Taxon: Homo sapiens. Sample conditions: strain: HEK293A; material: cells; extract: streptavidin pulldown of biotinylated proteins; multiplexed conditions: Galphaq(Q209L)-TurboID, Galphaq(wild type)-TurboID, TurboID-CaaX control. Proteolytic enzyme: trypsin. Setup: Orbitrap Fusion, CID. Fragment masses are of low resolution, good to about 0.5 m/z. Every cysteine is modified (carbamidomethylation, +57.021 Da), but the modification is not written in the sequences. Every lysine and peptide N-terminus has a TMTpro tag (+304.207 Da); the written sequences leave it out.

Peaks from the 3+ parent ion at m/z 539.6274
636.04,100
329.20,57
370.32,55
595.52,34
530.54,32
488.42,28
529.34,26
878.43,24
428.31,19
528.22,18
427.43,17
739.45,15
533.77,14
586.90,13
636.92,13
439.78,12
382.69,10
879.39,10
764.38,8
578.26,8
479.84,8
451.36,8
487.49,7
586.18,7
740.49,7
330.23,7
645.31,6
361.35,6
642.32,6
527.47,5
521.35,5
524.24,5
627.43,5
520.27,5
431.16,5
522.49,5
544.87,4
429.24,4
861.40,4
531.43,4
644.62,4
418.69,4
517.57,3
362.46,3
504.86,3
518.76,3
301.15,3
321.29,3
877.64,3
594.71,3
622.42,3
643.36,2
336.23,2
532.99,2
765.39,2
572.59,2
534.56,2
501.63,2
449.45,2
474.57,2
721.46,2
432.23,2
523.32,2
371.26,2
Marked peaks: 329.20 [y3]; 428.31 [y4]; 529.34 [y5]; 642.32 [y6]; 739.45 [y7]; 370.32 [y7++]; 427.43 [y8++]; 520.27 [y10++]; 578.26 [b3]; 764.38 [b5]; 382.69 [b5++]; 878.43 [b6]; 439.78 [b6++]; 488.42 [b7++]; 595.52 [b9++]; 636.04 [b10-H2O++]; 533.77 [prec-H2O+++]; 429.24 [y4 iso1]; 643.36 [y6 iso1]; 740.49 [y7 iso1]; 765.39 [b5 iso1]; 879.39 [b6 iso1]
Proposed sequence: GSEGENPLTVPGR (prob. 99%)
Chemical formula: C62[13C]7H114N18[15N]2O24
Error: +7.0 ppm
Share of listed intensity explained: 67%
Bonds covered: 7 of 12
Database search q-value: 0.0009
Organism: Homo sapiens